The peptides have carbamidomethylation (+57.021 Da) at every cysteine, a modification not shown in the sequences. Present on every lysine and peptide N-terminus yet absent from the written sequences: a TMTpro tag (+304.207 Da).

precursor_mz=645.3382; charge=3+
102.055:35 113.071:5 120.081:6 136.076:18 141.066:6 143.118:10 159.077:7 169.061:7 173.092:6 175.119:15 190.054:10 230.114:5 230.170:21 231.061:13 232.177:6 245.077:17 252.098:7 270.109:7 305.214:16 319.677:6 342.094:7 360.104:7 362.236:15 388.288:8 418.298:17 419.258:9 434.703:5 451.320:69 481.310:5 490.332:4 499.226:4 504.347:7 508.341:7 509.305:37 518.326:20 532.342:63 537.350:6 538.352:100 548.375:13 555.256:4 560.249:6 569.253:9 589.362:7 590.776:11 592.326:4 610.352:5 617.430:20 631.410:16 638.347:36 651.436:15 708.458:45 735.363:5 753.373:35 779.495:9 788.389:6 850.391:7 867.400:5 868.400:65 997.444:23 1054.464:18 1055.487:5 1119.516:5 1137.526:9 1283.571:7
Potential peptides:
* GFEDDEGTAGLSK (prob. 99%)
Modifications: only the fixed ones | Formula: C71[13C]14H134N16[15N]4O30 | Precursor error: +0.1 ppm | Intensity explained: 62% | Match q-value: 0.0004
Annotation:
102.055 35 immonium E
113.071 5 ?
120.081 6 immonium F
136.076 18 ?
141.066 6 internal GT-H2O
143.118 10 ?
159.077 7 internal GT
169.061 7 ?
173.092 6 internal TA
175.119 15 ?
190.054 10 ?
230.114 5 internal GTA
230.170 21 ?
231.061 13 internal DD
232.177 6 ?
245.077 17 internal ED
252.098 7 ?
270.109 7 ?
305.214 16 cleaved tag
319.677 6 ?
342.094 7 internal EDD-H2O
360.104 7 internal EDD
362.236 15 b1
388.288 8 ?
418.298 17 ?
419.258 9 ?
434.703 5 ?
451.320 69 y1
481.310 5 a2
490.332 4 ?
499.226 4 ?
504.347 7 ?
508.341 7 ?
509.305 37 b2
518.326 20 ?
532.342 63 ?
537.350 6 ?
538.352 100 y2
548.375 13 ?
555.256 4 ?
560.249 6 ?
569.253 9 ?
589.362 7 ?
590.776 11 ?
592.326 4 ?
610.352 5 a3
617.430 20 ?
631.410 16 ?
638.347 36 b3
651.436 15 y3
708.458 45 y4
735.363 5 b4-H2O
753.373 35 b4
779.495 9 y5
788.389 6 ?
850.391 7 b5-H2O
867.400 5 ?
868.400 65 b5
997.444 23 b6
1054.464 18 b7
1055.487 5 ?
1119.516 5 ?
1137.526 9 ?
1283.571 7 b10

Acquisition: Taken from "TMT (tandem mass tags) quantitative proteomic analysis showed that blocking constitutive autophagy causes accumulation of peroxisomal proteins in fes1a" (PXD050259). The sample analysed here came from Arabidopsis thaliana. Sample conditions: material: seedlings; medium: MS solid medium. Protease used: trypsin. Run on Q Exactive HF, fragmented with HCD.